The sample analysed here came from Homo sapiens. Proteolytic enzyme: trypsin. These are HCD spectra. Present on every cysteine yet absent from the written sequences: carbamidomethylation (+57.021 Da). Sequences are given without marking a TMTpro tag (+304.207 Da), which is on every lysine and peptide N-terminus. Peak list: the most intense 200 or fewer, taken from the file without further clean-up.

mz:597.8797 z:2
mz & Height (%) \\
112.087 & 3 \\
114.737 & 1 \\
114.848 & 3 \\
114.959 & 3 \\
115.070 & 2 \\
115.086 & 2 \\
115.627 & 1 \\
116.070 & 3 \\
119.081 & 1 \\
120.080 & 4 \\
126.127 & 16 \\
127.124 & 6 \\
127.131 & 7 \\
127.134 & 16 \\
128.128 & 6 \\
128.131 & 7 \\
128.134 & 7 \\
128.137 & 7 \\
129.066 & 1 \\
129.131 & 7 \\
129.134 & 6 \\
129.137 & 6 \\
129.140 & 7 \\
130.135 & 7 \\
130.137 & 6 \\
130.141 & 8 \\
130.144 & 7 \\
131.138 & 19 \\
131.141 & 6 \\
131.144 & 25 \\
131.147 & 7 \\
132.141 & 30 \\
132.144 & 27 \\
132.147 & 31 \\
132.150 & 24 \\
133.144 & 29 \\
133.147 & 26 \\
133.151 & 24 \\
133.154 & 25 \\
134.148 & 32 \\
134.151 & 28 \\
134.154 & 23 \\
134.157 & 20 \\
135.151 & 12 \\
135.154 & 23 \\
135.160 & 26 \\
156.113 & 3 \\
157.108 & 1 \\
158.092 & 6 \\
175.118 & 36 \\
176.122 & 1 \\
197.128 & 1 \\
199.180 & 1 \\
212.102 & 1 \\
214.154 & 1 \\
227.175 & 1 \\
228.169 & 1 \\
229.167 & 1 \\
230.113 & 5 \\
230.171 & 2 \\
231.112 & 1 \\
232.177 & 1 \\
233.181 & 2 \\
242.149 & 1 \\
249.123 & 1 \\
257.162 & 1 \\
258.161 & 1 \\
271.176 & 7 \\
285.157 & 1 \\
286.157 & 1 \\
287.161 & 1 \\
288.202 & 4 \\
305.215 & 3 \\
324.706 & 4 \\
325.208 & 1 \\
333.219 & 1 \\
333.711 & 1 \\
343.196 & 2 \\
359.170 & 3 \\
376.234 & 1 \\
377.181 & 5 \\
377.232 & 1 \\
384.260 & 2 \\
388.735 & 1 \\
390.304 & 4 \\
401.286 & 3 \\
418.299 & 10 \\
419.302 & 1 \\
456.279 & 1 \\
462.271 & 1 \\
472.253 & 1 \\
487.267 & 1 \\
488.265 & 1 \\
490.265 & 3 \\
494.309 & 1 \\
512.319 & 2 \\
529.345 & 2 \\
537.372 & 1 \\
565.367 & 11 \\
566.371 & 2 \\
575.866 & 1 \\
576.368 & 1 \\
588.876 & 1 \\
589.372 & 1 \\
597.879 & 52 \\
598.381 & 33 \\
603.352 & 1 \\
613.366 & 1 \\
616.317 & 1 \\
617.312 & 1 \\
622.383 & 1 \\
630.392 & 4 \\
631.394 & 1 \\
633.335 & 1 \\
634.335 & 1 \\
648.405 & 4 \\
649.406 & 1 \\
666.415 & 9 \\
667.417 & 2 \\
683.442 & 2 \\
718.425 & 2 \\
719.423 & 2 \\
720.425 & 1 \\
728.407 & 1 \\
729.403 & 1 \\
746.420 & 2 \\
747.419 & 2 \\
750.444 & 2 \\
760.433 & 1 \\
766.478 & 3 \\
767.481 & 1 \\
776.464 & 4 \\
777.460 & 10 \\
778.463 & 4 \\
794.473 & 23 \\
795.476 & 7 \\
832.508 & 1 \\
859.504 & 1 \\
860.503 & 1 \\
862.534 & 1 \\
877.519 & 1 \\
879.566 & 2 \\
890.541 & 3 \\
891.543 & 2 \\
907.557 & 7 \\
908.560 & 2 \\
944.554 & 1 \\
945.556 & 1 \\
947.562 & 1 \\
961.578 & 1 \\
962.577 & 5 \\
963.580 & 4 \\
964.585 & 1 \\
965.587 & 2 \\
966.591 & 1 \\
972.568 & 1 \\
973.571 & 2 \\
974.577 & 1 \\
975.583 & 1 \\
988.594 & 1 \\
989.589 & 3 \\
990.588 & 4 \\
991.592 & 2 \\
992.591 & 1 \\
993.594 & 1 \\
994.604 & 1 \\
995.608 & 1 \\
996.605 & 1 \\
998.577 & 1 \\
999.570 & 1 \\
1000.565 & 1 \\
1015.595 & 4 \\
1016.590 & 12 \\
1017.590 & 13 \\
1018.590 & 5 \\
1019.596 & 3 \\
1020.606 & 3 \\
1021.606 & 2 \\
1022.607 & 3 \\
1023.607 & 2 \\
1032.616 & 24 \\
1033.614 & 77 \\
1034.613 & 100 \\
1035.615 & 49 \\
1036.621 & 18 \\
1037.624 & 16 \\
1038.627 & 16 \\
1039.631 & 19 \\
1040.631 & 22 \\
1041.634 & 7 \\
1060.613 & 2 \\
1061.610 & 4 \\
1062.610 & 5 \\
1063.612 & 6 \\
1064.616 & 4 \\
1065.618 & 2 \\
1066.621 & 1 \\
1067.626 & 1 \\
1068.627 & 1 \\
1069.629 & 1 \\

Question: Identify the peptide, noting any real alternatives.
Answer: LFTQILR - 0.99

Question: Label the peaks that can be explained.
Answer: 175.118 = y1 | 288.202 = y2 | 401.286 = y3 | 529.345 = y4 | 630.392 = y5 | 777.460 = y6 | 418.299 = b1 | 565.367 = b2 | 666.415 = b3 | 794.473 = b4 | 907.557 = b5 | 157.108 = y1-H2O | 158.092 = y1-NH3 | 271.176 = y2-NH3 | 384.260 = y3-NH3 | 512.319 = y4-NH3 | 613.366 = y5-NH3 | 760.433 = y6-NH3 | 648.405 = b3-H2O | 776.464 = b4-H2O | 390.304 = a1 | 537.372 = a2 | 766.478 = a4 | 879.566 = a5 | 588.876 = precursor-H2O++ | 589.372 = precursor-NH3++ | 597.879 = precursor++ | 343.196 = int TQI | 359.170 = int FTQ-H2O | 377.181 = int FTQ | 456.279 = int TQIL | 490.265 = int FTQI | 112.087 = Imm-R-NH3 | 120.080 = Imm-F | 305.215 = tag ion | 126.127 = reporter ion | 127.124 = reporter ion | 127.131 = reporter ion | 127.134 = reporter ion | 128.128 = reporter ion | 128.131 = reporter ion | 128.134 = reporter ion | 128.137 = reporter ion | 129.131 = reporter ion | 129.134 = reporter ion | 129.137 = reporter ion | 129.140 = reporter ion | 130.135 = reporter ion | 130.137 = reporter ion | 130.141 = reporter ion | 130.144 = reporter ion | 131.138 = reporter ion | 131.141 = reporter ion | 131.144 = reporter ion | 131.147 = reporter ion | 132.141 = reporter ion | 132.144 = reporter ion | 132.147 = reporter ion | 132.150 = reporter ion | 133.144 = reporter ion | 133.147 = reporter ion | 133.151 = reporter ion | 133.154 = reporter ion | 134.148 = reporter ion | 134.151 = reporter ion | 134.154 = reporter ion | 134.157 = reporter ion | 135.151 = reporter ion | 135.154 = reporter ion | 135.160 = reporter ion | 176.122 = y1 iso1 | 419.302 = b1 iso1 | 566.371 = b2 iso1 | 598.381 = precursor++ iso1 | 631.394 = y5 iso1 | 649.406 = b3-H2O iso1 | 667.417 = b3 iso1 | 767.481 = a4 iso1 | 778.463 = y6 iso1 | 795.476 = b4 iso1 | 908.560 = b5 iso1